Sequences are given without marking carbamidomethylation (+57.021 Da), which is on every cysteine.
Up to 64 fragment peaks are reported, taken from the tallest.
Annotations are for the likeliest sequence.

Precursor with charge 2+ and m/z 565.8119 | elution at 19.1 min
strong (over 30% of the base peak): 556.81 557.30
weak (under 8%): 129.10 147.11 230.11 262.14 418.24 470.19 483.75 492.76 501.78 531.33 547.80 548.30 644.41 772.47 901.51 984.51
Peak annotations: y1-H2O 129.10 | y1 147.11 | b2 230.11 | y2 262.14 | y3 418.24 | b4-NH3 470.19 | b8-H2O(2+) 483.75 | b8(2+) 492.76 | y8(2+) 501.78 | y4 531.33 | parent-H2O(2+) 556.81 | parent-NH3(2+) 557.30 | y5 644.41 | y6 772.47 | y7 901.51 | b8 984.51
Sequence: QTEQLLRDK
Certainty: almost certain
Also possible: none in contention
Modifications: none
Chemical formula: C47H83N15O17
Calculated monoisotopic mass: 1129.6091 Da
Precursor mass error: +0.1 ppm
Share of listed intensity explained: 96%
Bond coverage: 8 of 8
Precursor neutral mass: 1129.609 Da
Residues the ladder does not order: none

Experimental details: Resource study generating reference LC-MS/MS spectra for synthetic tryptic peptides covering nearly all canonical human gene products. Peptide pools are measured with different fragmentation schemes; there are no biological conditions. Fragmentation = HCD. Origin: chemical peptide synthesis.